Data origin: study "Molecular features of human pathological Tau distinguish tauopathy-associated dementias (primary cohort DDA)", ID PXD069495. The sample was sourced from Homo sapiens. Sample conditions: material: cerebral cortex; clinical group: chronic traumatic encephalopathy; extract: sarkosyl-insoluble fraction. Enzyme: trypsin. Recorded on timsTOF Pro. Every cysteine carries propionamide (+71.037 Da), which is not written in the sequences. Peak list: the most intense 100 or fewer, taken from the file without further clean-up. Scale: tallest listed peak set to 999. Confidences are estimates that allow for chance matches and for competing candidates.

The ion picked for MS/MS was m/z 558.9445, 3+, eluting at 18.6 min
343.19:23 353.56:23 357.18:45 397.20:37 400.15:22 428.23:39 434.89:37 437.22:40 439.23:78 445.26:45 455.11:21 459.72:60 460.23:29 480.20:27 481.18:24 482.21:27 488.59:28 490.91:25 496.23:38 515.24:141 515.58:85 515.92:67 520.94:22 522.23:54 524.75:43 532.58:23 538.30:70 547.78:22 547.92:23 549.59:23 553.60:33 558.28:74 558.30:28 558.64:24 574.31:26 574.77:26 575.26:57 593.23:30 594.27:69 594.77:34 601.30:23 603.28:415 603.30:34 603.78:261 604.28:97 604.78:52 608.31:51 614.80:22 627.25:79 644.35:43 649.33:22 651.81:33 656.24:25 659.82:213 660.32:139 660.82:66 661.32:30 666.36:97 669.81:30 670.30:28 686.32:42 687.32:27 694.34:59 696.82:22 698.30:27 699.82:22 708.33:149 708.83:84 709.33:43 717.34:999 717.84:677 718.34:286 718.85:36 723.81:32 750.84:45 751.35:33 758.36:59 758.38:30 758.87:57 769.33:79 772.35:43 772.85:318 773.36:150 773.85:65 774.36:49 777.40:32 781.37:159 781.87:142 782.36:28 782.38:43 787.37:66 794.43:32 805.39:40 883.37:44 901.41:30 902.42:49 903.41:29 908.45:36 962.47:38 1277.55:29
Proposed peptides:
  LQS[Formyl]IGTENTEENRR | high
Error: +8.8 ppm | Share of listed intensity explained: 67% | Measured neutral mass: 1673.812 Da | Order not fixed by the main ion series: T6-E7, N8-E11, N12-R14
What each peak is:
357.18 → b3
428.23 → y3-NH3
445.26 → y3
459.72 → y7^2
460.23 → y7^2 13C
515.24 → y8-H2O^2
574.77 → y9^2
594.27 → y10-H2O^2
594.77 → y10-H2O^2 13C
603.28 → y10^2
603.78 → y10^2 13C
604.28 → y10^2 13C2
604.78 → y10^2 13C3
659.82 → y11^2
660.32 → y11^2 13C
660.82 → y11^2 13C2
661.32 → y11^2 13C3
686.32 → y5-NH3
708.33 → y12-H2O^2
708.83 → y12-H2O^2 13C
709.33 → y12-H2O^2 13C2
717.34 → y12^2
717.84 → y12^2 13C
718.34 → y12^2 13C2
718.85 → y12^2 13C3
772.35 → y13-H2O^2
772.85 → y13-NH3^2
773.36 → y13-NH3^2 13C
773.85 → y13-NH3^2 13C2
774.36 → y13-NH3^2 13C3
781.37 → y13^2
781.87 → y13^2 13C
787.37 → y6-NH3
901.41 → y7-NH3